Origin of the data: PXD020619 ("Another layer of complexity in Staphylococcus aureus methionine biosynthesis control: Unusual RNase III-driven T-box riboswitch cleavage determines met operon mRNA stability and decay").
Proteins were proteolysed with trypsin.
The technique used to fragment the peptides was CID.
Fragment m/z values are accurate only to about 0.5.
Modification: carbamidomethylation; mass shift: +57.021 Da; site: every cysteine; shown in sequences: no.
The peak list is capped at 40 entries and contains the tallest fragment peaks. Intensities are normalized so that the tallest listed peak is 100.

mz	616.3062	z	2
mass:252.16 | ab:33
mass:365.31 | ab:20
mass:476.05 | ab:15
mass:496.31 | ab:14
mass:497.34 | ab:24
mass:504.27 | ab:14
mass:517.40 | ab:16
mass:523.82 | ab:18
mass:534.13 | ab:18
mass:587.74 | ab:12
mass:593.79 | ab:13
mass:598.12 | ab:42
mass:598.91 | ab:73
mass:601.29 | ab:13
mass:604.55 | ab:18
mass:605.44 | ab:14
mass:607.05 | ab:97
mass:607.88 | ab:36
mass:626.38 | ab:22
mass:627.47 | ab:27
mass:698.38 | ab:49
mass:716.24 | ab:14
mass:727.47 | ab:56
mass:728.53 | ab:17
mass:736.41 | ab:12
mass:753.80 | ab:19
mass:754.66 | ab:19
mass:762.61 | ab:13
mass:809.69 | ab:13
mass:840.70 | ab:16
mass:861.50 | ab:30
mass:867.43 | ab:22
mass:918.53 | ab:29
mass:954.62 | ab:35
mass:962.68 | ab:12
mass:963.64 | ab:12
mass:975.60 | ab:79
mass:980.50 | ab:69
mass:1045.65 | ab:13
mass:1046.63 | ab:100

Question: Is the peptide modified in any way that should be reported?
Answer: Yep: a heavy SILAC label on K12.

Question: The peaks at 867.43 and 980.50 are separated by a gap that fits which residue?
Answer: The residue mass of leucine or isoleucine (L/I) is 113.08, which matches the gap of 113.07.

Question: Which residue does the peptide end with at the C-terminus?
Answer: It is lysine (K).

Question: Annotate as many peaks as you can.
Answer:
ion	m/z
y10	1046.63
precursor-H2O(2+)	607.05
y9	975.60
b10	980.50
y6	698.38
y2	252.16
y7	861.50
y8	918.53
y5	627.47
b9	867.43
y3	365.31
y10(2+)	523.82
y4	496.31
b8	736.41

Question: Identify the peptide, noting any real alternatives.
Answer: GQAGGYAMMLPK[Label:13C(6)15N(2)] - firm